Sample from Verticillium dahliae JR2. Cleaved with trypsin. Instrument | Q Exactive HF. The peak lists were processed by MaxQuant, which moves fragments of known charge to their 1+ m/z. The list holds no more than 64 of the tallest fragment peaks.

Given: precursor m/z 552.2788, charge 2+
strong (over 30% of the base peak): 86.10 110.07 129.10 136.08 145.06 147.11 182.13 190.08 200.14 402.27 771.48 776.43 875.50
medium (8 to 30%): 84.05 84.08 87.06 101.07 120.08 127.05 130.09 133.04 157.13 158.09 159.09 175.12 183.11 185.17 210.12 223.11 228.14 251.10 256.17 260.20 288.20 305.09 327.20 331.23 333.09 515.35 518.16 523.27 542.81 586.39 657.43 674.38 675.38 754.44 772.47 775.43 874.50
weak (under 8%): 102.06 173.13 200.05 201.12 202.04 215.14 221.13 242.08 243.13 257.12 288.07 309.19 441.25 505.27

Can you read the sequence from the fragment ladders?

Taking the precursor at m/z 552.2788 with its charge of 2+, we get a neutral mass of 1102.543 Da.

y-ion series, C-terminus onward, starting at 19.018 (water plus a proton):
y1 147.11: +128.09 = K
y2 260.20: +113.09 = L/I
y3 331.23: +71.03 = A
y4 402.27: +71.04 = A
y5 515.35: +113.08 = L/I
y6 586.39: +71.04 = A
y7 657.43: +71.04 = A
y8 771.48: +114.05 = N
Taking the last y ion from MH+ leaves 332.07 = a gap, left open

The b series is read from the N-terminus and starts from a proton (1.007):
b? 333.09: +332.08 = a gap, left open
b? 518.16: +185.07 = perhaps A + N, or G + Q (order unknown)

That gives {332.08}NAALAALK; these steps do not settle the rest. Leu and Ile weigh the same, so both are written L.

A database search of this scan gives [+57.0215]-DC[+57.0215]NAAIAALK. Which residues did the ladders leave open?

332.08 = [+57.0215]-DC[+57.0215] (calculated 332.079)
Its calculated mass is 1102.544 Da, and the precursor gives 1102.543.

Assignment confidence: 85%
Runners-up: D[+57.0215]C[+57.0215]NAAIAALK (prob. 5%)
Peak annotations (top candidate): 147.11 (y1); 260.20 (y2); 331.23 (y3); 402.27 (y4); 515.35 (y5); 586.39 (y6); 657.43 (y7); 771.48 (y8); 333.09 (b2); 518.16 (b4); 129.10 (y1-H2O); 130.09 (y1-NH3); 754.44 (y8-NH3); 145.06 (a1); 305.09 (a2); 256.17 (internal-AAI); 257.12 (internal-NAA); 327.20 (internal-AAIA); 84.08 (imm(K-NH3)); 86.10 (imm(L/I)); 87.06 (imm(N)); 133.04 (imm(C(cam)))